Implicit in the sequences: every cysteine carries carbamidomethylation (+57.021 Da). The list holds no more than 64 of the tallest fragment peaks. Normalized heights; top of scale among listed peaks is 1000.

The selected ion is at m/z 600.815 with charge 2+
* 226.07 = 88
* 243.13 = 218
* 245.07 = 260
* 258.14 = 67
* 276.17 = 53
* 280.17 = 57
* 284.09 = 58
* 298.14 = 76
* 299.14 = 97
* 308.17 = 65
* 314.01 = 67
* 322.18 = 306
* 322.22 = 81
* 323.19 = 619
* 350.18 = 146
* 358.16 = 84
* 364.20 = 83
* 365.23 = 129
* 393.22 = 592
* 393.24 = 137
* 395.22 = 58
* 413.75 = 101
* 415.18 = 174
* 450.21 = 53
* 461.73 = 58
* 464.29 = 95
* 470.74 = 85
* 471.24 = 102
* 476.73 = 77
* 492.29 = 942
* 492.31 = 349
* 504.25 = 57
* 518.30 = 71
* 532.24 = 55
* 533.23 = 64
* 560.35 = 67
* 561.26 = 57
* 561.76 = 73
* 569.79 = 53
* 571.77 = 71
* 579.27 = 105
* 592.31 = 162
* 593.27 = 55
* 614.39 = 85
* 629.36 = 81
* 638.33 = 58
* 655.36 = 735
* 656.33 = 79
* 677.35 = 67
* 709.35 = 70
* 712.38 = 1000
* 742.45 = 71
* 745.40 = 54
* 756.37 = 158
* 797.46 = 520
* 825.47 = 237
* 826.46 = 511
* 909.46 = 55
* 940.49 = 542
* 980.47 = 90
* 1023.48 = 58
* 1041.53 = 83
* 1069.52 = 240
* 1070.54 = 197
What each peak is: {"709.35": "y6", "322.18": "b3", "393.22": "b4", "492.29": "b5", "655.36": "b6", "712.38": "b7", "825.47": "b8", "940.49": "b9", "470.74": "b9^2", "1069.52": "b10", "358.16": "y3-18", "464.29": "a5", "1041.53": "a10", "592.31": "parent-17^2", "308.17": "internal HAV", "415.18": "internal GLDQ[Deamidated]", "471.24": "internal HAVY"}
Peptide: ALHAVYGLDQ[Deamidated]L
Posterior probability: 0.99
Modifications: deamidation on Q10; Calculated monoisotopic mass: 1199.6186 Da; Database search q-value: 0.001; Species: Caulobacter vibrioides; Precursor neutral mass: 1199.615 Da

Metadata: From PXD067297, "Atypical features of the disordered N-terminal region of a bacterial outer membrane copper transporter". Sample species: Caulobacter vibrioides NA1000. Recorded for this sample: strain: NA1000; medium: PYE. Proteins were subjected to digestion with trypsin. The spectra were recorded on timsTOF Pro.